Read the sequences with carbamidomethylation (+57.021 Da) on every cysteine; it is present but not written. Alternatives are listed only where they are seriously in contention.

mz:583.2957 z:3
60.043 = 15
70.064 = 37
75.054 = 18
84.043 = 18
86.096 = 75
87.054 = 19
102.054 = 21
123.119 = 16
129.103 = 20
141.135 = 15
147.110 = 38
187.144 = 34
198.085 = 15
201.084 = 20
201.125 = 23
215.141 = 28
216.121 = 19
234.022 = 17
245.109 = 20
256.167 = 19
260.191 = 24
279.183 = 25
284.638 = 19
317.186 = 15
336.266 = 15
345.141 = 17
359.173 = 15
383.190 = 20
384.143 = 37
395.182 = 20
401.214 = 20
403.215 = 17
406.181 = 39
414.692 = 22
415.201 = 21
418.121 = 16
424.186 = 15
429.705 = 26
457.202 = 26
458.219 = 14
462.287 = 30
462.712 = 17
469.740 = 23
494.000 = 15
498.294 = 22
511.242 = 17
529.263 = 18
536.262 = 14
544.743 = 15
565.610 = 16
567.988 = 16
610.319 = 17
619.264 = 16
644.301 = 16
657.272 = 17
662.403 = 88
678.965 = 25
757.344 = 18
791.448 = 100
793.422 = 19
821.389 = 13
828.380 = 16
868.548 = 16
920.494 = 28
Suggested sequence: QSELAGGNAEESLTTLK
Probability correct: 0.99
Modified residues: none; Molecular formula: C72H122N20O30; Monoisotopic mass: 1746.8636 Da; Mass error: +1.0 ppm; Bond coverage: 9 of 16; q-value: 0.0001; Protein match: DsbA family protein (dsbG, I3R405); Organism: Haloferax mediterranei; Precursor neutral mass: 1746.865 Da; Order not shown by the fragments: Q1-E3, G6-N8, S12-L13, T14-L16
Fragment matches:
  791.45 y7
  662.40 y6
  86.10 Imm-L/I
  147.11 y1
  462.29 y4
  920.49 y8
  279.18 y5-H2O^2
  102.05 Imm-E
  129.10 y1-H2O
  87.05 Imm-N
  757.34 b8
  529.26 b5
  84.04 Imm-E-H2O
  610.32 y12^2
  511.24 b5-H2O
  345.14 b3
  403.22 SLTT internal
  828.38 b9
  60.04 Imm-S
  198.09 b2-H2O
  458.22 b4

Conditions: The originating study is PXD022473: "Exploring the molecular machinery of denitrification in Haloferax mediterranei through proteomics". The analysed material came from Haloferax mediterranei ATCC 33500. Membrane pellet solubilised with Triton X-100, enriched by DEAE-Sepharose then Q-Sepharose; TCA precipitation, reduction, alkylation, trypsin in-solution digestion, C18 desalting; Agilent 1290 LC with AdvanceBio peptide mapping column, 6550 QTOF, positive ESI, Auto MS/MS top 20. Sample conditions: strain: R-4 (ATCC 33500); material: membrane fraction (detergent micelles); genotype: wild type; treatment: anaerobic with 50 mM nitrate (denitrifying); time: 6 days anaerobic incubation; medium: 20% salt water with 0.5% yeast extract; extract: Triton X-100 solubilised membrane proteins; method: reversed-phase peptide LC, positive ESI QTOF, Auto MS/MS. Enzyme: trypsin. For these spectra the fragmentation method was CID.